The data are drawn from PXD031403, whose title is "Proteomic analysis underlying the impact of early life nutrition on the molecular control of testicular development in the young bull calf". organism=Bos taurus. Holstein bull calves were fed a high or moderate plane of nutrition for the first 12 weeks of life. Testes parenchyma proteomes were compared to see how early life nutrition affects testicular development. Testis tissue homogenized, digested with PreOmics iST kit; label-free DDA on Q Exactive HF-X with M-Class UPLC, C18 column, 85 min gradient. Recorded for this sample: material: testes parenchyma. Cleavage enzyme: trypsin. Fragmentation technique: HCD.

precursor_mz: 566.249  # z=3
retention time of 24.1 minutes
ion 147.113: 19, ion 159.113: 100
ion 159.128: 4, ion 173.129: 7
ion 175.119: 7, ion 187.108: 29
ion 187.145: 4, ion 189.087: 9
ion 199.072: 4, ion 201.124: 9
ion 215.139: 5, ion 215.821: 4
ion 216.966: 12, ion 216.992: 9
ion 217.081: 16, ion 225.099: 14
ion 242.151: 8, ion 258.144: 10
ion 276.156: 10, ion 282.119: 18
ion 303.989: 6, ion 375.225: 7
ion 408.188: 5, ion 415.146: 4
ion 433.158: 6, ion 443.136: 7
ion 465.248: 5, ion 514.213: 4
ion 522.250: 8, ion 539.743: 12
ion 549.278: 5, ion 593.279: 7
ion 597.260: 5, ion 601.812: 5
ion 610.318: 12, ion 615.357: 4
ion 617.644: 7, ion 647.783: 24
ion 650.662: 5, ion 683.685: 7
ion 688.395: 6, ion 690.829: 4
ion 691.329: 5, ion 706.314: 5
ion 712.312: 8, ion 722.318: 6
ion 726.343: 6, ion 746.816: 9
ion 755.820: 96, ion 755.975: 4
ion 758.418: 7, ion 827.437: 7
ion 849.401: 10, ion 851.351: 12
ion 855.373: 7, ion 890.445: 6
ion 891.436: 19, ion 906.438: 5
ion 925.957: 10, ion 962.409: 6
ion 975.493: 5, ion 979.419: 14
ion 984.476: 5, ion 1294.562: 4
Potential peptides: unknown
Measured neutral mass: 1695.725 Da